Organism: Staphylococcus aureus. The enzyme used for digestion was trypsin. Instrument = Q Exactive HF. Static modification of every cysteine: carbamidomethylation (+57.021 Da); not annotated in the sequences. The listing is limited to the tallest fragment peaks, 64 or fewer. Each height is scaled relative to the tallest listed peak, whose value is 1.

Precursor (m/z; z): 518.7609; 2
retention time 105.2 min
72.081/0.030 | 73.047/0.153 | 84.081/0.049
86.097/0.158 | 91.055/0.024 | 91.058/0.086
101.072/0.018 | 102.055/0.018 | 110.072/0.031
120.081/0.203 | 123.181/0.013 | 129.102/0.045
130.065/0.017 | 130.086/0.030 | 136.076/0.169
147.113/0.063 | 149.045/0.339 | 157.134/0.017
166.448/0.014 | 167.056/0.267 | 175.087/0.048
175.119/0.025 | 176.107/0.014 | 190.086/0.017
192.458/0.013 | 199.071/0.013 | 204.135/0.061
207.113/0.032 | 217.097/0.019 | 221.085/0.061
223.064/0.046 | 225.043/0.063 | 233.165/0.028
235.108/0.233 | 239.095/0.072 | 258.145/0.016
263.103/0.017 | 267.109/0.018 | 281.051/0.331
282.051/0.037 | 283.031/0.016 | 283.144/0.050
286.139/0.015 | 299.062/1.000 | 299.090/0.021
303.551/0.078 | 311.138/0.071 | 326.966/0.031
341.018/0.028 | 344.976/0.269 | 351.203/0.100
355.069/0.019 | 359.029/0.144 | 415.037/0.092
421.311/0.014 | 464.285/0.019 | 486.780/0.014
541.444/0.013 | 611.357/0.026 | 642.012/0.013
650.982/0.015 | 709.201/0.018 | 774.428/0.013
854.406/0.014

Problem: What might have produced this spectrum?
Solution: DFYFIFGK (confidence 0.99)

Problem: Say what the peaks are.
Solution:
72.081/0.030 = ? | 73.047/0.153 = ? | 84.081/0.049 = imm. K-NH3
86.097/0.158 = imm. L/I | 91.055/0.024 = ? | 91.058/0.086 = ?
101.072/0.018 = ? | 102.055/0.018 = ? | 110.072/0.031 = ?
120.081/0.203 = imm. F | 123.181/0.013 = ? | 129.102/0.045 = y1-H2O
130.065/0.017 = ? | 130.086/0.030 = y1-NH3 | 136.076/0.169 = imm. Y
147.113/0.063 = y1 | 149.045/0.339 = ? | 157.134/0.017 = ?
166.448/0.014 = ? | 167.056/0.267 = ? | 175.087/0.048 = ?
175.119/0.025 = ? | 176.107/0.014 = ? | 190.086/0.017 = ?
192.458/0.013 = ? | 199.071/0.013 = ? | 204.135/0.061 = y2
207.113/0.032 = ? | 217.097/0.019 = ? | 221.085/0.061 = ?
223.064/0.046 = ? | 225.043/0.063 = ? | 233.165/0.028 = ?
235.108/0.233 = a2 | 239.095/0.072 = ? | 258.145/0.016 = ?
263.103/0.017 = b2 | 267.109/0.018 = ? | 281.051/0.331 = ?
282.051/0.037 = ? | 283.031/0.016 = ? | 283.144/0.050 = ?
286.139/0.015 = ? | 299.062/1.000 = ? | 299.090/0.021 = ?
303.551/0.078 = ? | 311.138/0.071 = ? | 326.966/0.031 = ?
341.018/0.028 = ? | 344.976/0.269 = ? | 351.203/0.100 = y3
355.069/0.019 = ? | 359.029/0.144 = ? | 415.037/0.092 = ?
421.311/0.014 = ? | 464.285/0.019 = y4 | 486.780/0.014 = ?
541.444/0.013 = ? | 611.357/0.026 = y5 | 642.012/0.013 = ?
650.982/0.015 = ? | 709.201/0.018 = ? | 774.428/0.013 = ?
854.406/0.014 = ?

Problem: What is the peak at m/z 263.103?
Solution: Ion: b2. m/z: 263.103. Corresponds to the first 2 residues (DF), charge 1+.

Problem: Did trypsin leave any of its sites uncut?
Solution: No missed sites.

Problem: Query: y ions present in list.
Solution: y1, y2, y3, y4 and y5.